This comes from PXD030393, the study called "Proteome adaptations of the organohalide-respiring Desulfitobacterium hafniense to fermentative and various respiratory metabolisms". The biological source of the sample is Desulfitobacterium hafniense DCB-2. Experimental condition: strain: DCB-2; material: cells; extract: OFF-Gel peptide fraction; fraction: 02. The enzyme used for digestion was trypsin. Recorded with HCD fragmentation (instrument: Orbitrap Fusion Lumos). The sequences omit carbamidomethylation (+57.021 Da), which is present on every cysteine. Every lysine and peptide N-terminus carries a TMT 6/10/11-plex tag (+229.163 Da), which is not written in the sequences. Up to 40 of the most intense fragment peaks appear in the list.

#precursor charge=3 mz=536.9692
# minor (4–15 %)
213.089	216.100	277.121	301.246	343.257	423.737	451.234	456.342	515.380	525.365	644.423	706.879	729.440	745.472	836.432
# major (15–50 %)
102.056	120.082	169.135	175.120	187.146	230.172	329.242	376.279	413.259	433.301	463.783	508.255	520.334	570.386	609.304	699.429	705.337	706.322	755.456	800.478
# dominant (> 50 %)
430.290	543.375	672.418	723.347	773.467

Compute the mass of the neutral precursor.
1607.886 Da, the result of (m/z minus 1.00728) times 3.

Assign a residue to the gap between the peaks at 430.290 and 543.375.
The peaks are 113.085 apart, matching leucine or isoleucine (L/I) with residue mass 113.084.

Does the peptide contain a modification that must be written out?
No modifications to list.

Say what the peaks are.
  102.056 imm. E
  120.082 imm. F
  175.120 y1
  216.100 internal NT
  230.172 intact tag
  277.121 internal FE
  301.246 a1
  329.242 b1
  430.290 b2
  451.234 y3
  508.255 y4
  515.380 a3
  525.365 b3-H2O
  543.375 b3
  609.304 y5
  644.423 a4
  672.418 b4
  705.337 y6-H2O
  706.322 y6-NH3
  723.347 y6
  745.472 a5
  755.456 b5-H2O
  773.467 b5
  836.432 y7

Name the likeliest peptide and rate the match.
VTIETLNTGFER, 99%

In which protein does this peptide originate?
Acyl-ACP thioesterase (Dhaf_3168, B8G1D8), residues 74 to 85.

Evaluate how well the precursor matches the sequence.
Calculated m/z 536.9647 implies an error of +8.4 ppm.

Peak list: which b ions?
b1, b2, b3, b4 and b5.

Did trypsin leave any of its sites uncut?
No.